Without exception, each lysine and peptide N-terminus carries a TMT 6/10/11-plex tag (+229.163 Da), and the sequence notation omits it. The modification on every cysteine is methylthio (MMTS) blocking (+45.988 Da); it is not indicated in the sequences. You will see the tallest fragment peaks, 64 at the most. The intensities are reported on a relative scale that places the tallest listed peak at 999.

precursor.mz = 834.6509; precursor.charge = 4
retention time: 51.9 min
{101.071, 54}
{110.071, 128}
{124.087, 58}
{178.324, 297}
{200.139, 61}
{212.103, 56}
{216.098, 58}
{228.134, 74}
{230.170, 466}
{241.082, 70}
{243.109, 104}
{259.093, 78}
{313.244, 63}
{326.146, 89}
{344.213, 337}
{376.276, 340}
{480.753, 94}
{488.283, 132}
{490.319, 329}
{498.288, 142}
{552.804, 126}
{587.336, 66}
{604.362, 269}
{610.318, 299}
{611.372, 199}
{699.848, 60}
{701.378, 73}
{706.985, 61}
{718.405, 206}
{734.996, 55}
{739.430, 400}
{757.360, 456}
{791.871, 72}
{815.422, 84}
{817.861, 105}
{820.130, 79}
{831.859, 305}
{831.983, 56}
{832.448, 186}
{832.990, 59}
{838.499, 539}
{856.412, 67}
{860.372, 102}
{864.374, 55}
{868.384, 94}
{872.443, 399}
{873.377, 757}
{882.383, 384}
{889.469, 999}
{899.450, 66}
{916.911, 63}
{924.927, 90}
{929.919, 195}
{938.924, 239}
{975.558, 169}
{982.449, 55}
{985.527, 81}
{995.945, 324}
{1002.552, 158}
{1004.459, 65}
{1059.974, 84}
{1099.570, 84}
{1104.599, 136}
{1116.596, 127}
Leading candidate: unidentified
Neutral mass: 3334.574 Da

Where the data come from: The sample comes from Mus musculus. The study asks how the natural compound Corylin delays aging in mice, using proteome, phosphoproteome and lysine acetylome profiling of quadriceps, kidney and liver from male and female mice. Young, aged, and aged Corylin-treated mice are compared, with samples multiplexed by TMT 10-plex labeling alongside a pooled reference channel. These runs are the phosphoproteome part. Experimental condition: strain: C57BL/6J; material: quadriceps muscle; extract: TiO2 phosphopeptide enrichment (acetyl-lysine flow-through); sex: male; mixed groups: young, aged, aged + Corylin, pooled reference. Cleavage enzyme: trypsin. MS instrument: Orbitrap Fusion Lumos.